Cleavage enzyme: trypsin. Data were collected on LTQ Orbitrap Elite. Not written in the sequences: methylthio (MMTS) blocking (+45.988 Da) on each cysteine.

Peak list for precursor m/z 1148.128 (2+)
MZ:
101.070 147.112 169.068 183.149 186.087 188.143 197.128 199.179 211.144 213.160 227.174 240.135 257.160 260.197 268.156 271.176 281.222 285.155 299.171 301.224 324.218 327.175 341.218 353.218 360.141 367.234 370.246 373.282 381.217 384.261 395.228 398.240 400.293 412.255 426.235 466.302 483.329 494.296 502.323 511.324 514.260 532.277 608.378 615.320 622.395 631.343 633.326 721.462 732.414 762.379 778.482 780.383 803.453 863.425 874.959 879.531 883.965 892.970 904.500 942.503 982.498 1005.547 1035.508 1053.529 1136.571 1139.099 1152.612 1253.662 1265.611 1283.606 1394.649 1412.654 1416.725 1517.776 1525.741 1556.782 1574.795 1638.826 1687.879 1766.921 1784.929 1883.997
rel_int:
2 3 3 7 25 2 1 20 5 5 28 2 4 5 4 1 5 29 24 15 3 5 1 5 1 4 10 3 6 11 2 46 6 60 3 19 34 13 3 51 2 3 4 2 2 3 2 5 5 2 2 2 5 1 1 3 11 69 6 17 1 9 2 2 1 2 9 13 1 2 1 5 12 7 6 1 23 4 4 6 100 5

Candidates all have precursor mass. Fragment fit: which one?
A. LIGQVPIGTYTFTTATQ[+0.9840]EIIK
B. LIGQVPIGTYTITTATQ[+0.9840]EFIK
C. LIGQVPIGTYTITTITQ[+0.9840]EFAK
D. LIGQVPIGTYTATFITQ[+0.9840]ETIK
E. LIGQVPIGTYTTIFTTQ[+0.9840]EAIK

LIGQVPIGTYTFTTATQ[+0.9840]EIIK, choice A. In terms of matched b and y ions, the counts are 25 for A, 19 for B, 18 for C, 19 for D and 19 for E.

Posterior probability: 0.98
Ions assigned: 101.070 [Q immonium] | 147.112 [y1] | 183.149 [int(PI-CO)] | 186.087 [int(GQ)] | 197.128 [int(VP)] | 199.179 [a2] | 211.144 [int(PI)] | 227.174 [b2] | 260.197 [y2] | 285.155 [int(GQV)] | 299.171 [int(IGQ)] | 360.141 [int(TQ[+0.9840]E)] | 367.234 [int(VPIG)] | 373.282 [y3] | 384.261 [a4] | 395.228 [b4-NH3] | 398.240 [int(IGQV)] | 412.255 [b4] | 483.329 [a5] | 494.296 [b5-NH3] | 502.323 [y4] | 511.324 [b5] | 532.277 [int(PIGTY)] | 608.378 [b6] | 633.326 [int(PIGTYT)] | 721.462 [b7] | 732.414 [y6] | 778.482 [b8] | 803.453 [y7] | 879.531 [b9] | 883.965 [y16-H2O 2+] | 892.970 [y16 2+] | 904.500 [y8] | 942.503 [y17 2+] | 1005.547 [y9] | 1152.612 [y10] | 1253.662 [y11] | 1416.725 [y12] | 1517.776 [y13] | 1556.782 [y14-H2O] | 1574.795 [y14] | 1687.879 [y15] | 1766.921 [y16-H2O] | 1784.929 [y16] | 1883.997 [y17]